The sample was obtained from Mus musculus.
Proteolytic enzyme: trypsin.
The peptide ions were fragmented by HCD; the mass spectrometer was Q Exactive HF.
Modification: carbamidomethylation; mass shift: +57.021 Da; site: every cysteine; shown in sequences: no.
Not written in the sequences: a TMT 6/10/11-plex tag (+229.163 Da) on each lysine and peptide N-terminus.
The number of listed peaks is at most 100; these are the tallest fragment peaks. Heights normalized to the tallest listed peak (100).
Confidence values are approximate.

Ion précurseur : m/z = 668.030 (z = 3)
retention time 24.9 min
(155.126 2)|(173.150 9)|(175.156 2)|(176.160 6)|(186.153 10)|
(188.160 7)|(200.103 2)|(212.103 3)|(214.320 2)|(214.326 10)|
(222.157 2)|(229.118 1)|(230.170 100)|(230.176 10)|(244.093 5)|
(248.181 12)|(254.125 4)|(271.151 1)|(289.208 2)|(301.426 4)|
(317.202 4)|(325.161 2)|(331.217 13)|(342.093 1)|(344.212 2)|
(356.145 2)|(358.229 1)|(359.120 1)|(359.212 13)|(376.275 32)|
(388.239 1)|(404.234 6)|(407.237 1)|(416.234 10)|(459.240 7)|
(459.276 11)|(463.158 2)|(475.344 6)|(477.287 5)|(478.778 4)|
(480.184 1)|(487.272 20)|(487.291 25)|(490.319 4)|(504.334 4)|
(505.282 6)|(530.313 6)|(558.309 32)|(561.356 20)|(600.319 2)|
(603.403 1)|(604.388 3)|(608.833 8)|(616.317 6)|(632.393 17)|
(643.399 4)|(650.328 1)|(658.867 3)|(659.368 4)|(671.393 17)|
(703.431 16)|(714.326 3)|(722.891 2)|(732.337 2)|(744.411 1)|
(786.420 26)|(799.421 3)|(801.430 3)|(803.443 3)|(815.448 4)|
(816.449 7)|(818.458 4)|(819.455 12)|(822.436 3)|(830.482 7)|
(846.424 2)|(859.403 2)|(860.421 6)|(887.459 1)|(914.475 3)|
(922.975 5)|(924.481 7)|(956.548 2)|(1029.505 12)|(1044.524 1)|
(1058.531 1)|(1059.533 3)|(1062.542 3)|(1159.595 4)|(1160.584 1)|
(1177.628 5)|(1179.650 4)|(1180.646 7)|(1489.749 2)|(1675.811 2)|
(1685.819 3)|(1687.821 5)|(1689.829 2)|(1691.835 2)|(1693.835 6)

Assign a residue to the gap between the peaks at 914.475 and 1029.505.
With a residue mass of 115.027, aspartate (D) matches the gap of 115.030.

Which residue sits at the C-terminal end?
That is lysine (K).

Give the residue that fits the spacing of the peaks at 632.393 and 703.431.
It works out to 71.038, which fits alanine (A) (residue mass 71.037).

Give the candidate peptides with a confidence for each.
EGAALDQDNRAAGQK 0.99

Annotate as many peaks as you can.
int(GAA) = 200.103, int(LD) = 229.118, intact tag = 230.170, int(DQ) = 244.093, int(NR) = 271.151, a1 = 331.217, int(DQD) = 359.120, b1 = 359.212, y1 = 376.275, a2 = 388.239, b2 = 416.234, a3 = 459.276, y7-NH3++ = 478.778, b3 = 487.272, y7++ = 487.291, y2 = 504.334, a4 = 530.313, b4 = 558.309, y3 = 561.356, y9-NH3++ = 600.319, y9++ = 608.833, y4 = 632.393, a5 = 643.399, b10++ = 650.328, b5 = 671.393, y5 = 703.431, y11++ = 722.891, b6 = 786.420, y14++ = 822.436, b7 = 914.475, y7-NH3 = 956.548, b8 = 1029.505
Looks chimeric with: SSTPEEVK [z=2] - b2 = 404.234, y2 = 475.344, b3 = 505.282, y3 = 604.388, y5 = 830.482, b6 = 860.421